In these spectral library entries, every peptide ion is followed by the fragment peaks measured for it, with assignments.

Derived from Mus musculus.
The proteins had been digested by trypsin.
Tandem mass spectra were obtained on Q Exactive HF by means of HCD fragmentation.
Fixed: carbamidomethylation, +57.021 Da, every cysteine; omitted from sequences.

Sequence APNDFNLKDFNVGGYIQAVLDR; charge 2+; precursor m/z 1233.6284
  m/z 175.118 intensidad 0.49 <y1>
  m/z 290.145 intensidad 0.09 <y2>
  m/z 303.945 intensidad 0.18
  m/z 327.129 intensidad 0.19 <internal-PND>
  m/z 398.166 intensidad 0.13 <b4>
  m/z 403.228 intensidad 0.23 <y3>
  m/z 502.299 intensidad 0.13 <y4>
  m/z 517.236 intensidad 0.10 <a5>
  m/z 545.236 intensidad 0.08 <b5>
  m/z 573.336 intensidad 0.17 <y5>
  m/z 642.259 intensidad 0.08 <b6-NH3>
  m/z 659.275 intensidad 0.17 <b6>
  m/z 701.403 intensidad 0.19 <y6>
  m/z 744.367 intensidad 0.12 <a7>
  m/z 755.334 intensidad 0.17 <b7-NH3>
  m/z 772.362 intensidad 0.24 <b7>
  m/z 814.473 intensidad 0.10 <y7>
  m/z 900.456 intensidad 0.21 <b8>
  m/z 997.472 intensidad 0.08 <b9-H2O>
  m/z 998.463 intensidad 0.08 <b9-NH3>
  m/z 1015.475 intensidad 0.20 <b9>
  m/z 1034.567 intensidad 0.21 <y9>
  m/z 1035.039 intensidad 0.11 <y18++>
  m/z 1035.549 intensidad 0.15 <y18++ M+1>
  m/z 1091.581 intensidad 0.90 <y10>
  m/z 1162.541 intensidad 0.13 <b10>
  m/z 1190.653 intensidad 0.34 <y11>
  m/z 1198.599 intensidad 0.13
  m/z 1224.613 intensidad 0.18 <precursor-H2O++>
  m/z 1225.112 intensidad 0.44 <precursor-NH3++>
  m/z 1276.593 intensidad 0.08 <b11>
  m/z 1304.687 intensidad 0.44 <y12>
  m/z 1375.652 intensidad 0.18 <b12>
  m/z 1451.761 intensidad 0.59 <y13>
  m/z 1566.788 intensidad 1.00 <y14>
  m/z 1694.887 intensidad 0.47 <y15>
  m/z 1765.852 intensidad 0.09 <b16>
  m/z 1807.951 intensidad 0.17 <y16>
  m/z 1922.017 intensidad 0.20 <y17>
  m/z 2292.127 intensidad 0.14 <b21>
Chance of being right: 0.99

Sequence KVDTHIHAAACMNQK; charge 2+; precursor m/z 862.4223
  m/z 129.102 intensidad 0.30 <y1-H2O>
  m/z 212.034 intensidad 0.21
  m/z 303.942 intensidad 0.21
  m/z 343.198 intensidad 0.19 <b3>
  m/z 389.212 intensidad 0.22 <y3>
  m/z 554.295 intensidad 0.22
  m/z 581.302 intensidad 0.31 <b5>
  m/z 621.353 intensidad 0.13
  m/z 621.862 intensidad 0.13
  m/z 666.390 intensidad 0.20 <a6>
  m/z 676.378 intensidad 0.14 <b6-H2O>
  m/z 680.285 intensidad 0.17 <y5>
  m/z 691.325 intensidad 0.13 <y12++>
  m/z 694.389 intensidad 0.58 <b6>
  m/z 725.341 intensidad 0.18 <b13++>
  m/z 738.842 intensidad 0.14
  m/z 740.363 intensidad 0.14
  m/z 748.833 intensidad 0.14 <y13++>
  m/z 749.343 intensidad 0.14
  m/z 751.326 intensidad 0.21 <y6>
  m/z 780.855 intensidad 0.15 <b14-NH3++>
  m/z 789.359 intensidad 0.14 <b14++>
  m/z 789.868 intensidad 0.15 <y14-NH3++>
  m/z 790.354 intensidad 0.15
  m/z 798.373 intensidad 0.20 <y14++>
  m/z 822.354 intensidad 0.25 <y7>
  m/z 831.447 intensidad 0.32 <b7>
  m/z 853.416 intensidad 0.23 <precursor-H2O++>
  m/z 853.913 intensidad 0.42 <precursor-NH3++>
  m/z 893.397 intensidad 0.32 <y8>
  m/z 902.478 intensidad 0.24 <b8>
  m/z 973.522 intensidad 0.13 <b9>
  m/z 974.534 intensidad 0.18
  m/z 1030.458 intensidad 1.00 <y9>
  m/z 1044.556 intensidad 0.21 <b10>
  m/z 1107.580 intensidad 0.21
  m/z 1143.535 intensidad 0.26 <y10>
  m/z 1335.620 intensidad 0.14 <b12>
  m/z 1449.654 intensidad 0.26 <b13>
  m/z 1476.675 intensidad 0.22
Chance of being right: 0.99

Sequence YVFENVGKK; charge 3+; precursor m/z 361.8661
  m/z 84.081 intensidad 0.10 <immonium K-NH3>
  m/z 86.097 intensidad 0.13
  m/z 87.056 intensidad 0.02 <immonium N>
  m/z 91.055 intensidad 0.04
  m/z 102.055 intensidad 0.03 <immonium E>
  m/z 119.049 intensidad 0.05
  m/z 120.081 intensidad 0.59 <immonium F>
  m/z 129.102 intensidad 0.20 <y1-H2O>
  m/z 130.086 intensidad 0.05 <y1-NH3>
  m/z 136.076 intensidad 1.00 <immonium Y>
  m/z 147.044 intensidad 0.03
  m/z 147.112 intensidad 0.12 <y1>
  m/z 175.119 intensidad 0.03
  m/z 186.091 intensidad 0.02
  m/z 186.123 intensidad 0.12 <internal-GK>
  m/z 190.122 intensidad 0.02
  m/z 211.578 intensidad 0.02
  m/z 219.149 intensidad 0.10 <internal-VF-CO>
  m/z 223.108 intensidad 0.02
  m/z 235.144 intensidad 0.38 <a2>
  m/z 247.144 intensidad 0.03 <internal-VF>
  m/z 249.123 intensidad 0.16 <internal-FE-CO>
  m/z 263.138 intensidad 0.08 <b2>
  m/z 275.208 intensidad 0.02 <y2>
  m/z 277.117 intensidad 0.09 <internal-FE>
  m/z 328.689 intensidad 0.02 <y6-H2O++>
  m/z 332.229 intensidad 0.14 <y3>
  m/z 352.653 intensidad 0.03
  m/z 391.162 intensidad 0.04 <internal-FEN>
  m/z 411.229 intensidad 0.12 <y7++>
  m/z 431.298 intensidad 0.06 <y4>
  m/z 473.311 intensidad 0.02
  m/z 528.317 intensidad 0.04 <y5-NH3>
  m/z 545.340 intensidad 0.16 <y5>
  m/z 560.341 intensidad 0.07
  m/z 656.372 intensidad 0.03 <y6-H2O>
  m/z 657.367 intensidad 0.02
  m/z 674.384 intensidad 0.18 <y6>
  m/z 821.452 intensidad 0.05 <y7>
  m/z 822.466 intensidad 0.02
Chance of being right: 0.99

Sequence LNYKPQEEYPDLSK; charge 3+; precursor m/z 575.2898
  m/z 129.102 intensidad 1.00 <y1-H2O>
  m/z 136.076 intensidad 0.55 <immonium Y>
  m/z 147.112 intensidad 0.12 <y1>
  m/z 183.113 intensidad 0.29
  m/z 194.080 intensidad 0.07
  m/z 198.123 intensidad 0.10 <internal-PQ-CO>
  m/z 211.107 intensidad 0.21 <b2-NH3>
  m/z 213.087 intensidad 0.25 <internal-PD>
  m/z 216.135 intensidad 0.07 <y2-H2O>
  m/z 226.119 intensidad 0.24 <internal-PQ>
  m/z 228.134 intensidad 0.26 <b2>
  m/z 234.145 intensidad 0.27 <y2>
  m/z 250.119 intensidad 0.38 <internal-NY-CO>
  m/z 278.115 intensidad 0.11 <internal-NY>
  m/z 280.660 intensidad 0.07
  m/z 292.165 intensidad 0.20 <internal-YK>
  m/z 303.933 intensidad 0.11
  m/z 303.974 intensidad 0.07
  m/z 326.169 intensidad 0.11 <internal-PDL>
  m/z 347.228 intensidad 0.27 <y3>
  m/z 355.161 intensidad 0.15 <internal-PQE>
  m/z 389.182 intensidad 0.15
  m/z 391.196 intensidad 0.07 <b3>
  m/z 462.256 intensidad 0.12 <y4>
  m/z 484.202 intensidad 0.17 <internal-PQEE>
  m/z 559.309 intensidad 0.93 <y5>
  m/z 603.287 intensidad 0.29 <y10++>
  m/z 647.266 intensidad 0.12 <internal-PQEEY>
  m/z 667.332 intensidad 0.12 <y11++>
  m/z 722.370 intensidad 0.27 <y6>
  m/z 748.871 intensidad 0.07 <y12++>
  m/z 805.896 intensidad 0.07 <y13++>
  m/z 833.405 intensidad 0.08 <y7-H2O>
  m/z 851.412 intensidad 0.17 <y7>
  m/z 859.344 intensidad 0.12
  m/z 962.446 intensidad 0.07 <y8-H2O>
  m/z 980.447 intensidad 0.23 <y8>
  m/z 1187.557 intensidad 0.07 <y10-H2O>
  m/z 1188.548 intensidad 0.08 <y10-NH3>
  m/z 1205.571 intensidad 0.98 <y10>
Chance of being right: 0.99